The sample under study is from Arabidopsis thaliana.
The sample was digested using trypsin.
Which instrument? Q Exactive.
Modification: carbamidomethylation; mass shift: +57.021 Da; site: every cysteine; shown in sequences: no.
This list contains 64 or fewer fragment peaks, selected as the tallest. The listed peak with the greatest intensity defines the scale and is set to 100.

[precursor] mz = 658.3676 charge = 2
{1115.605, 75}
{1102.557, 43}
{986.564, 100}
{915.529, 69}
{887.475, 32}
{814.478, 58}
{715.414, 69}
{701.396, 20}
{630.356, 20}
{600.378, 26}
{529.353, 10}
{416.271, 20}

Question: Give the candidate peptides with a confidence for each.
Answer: SLEATVDAILAGR
Probability correct: 99%

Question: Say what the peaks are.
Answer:
y5	529.353
y6	600.378
y7	715.414
y8	814.478
y9	915.529
y10	986.564
y11	1115.605

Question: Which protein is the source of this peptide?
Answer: AAA+ ATPase domain-containing protein (AXX17_At1g67380, A0A178W8K7), residues 380 to 392; number of other genes with the same peptide: 5.

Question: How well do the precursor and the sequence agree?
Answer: The computed m/z is 658.3644; the error is therefore +4.8 ppm.

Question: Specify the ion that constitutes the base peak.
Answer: The ion at m/z 986.564 is y10, corresponding to the last 10 residues (ATVDAILAGR), charge 1+.

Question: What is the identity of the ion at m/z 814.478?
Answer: m/z 814.478 represents y8, namely the last 8 residues (VDAILAGR), charge 1+.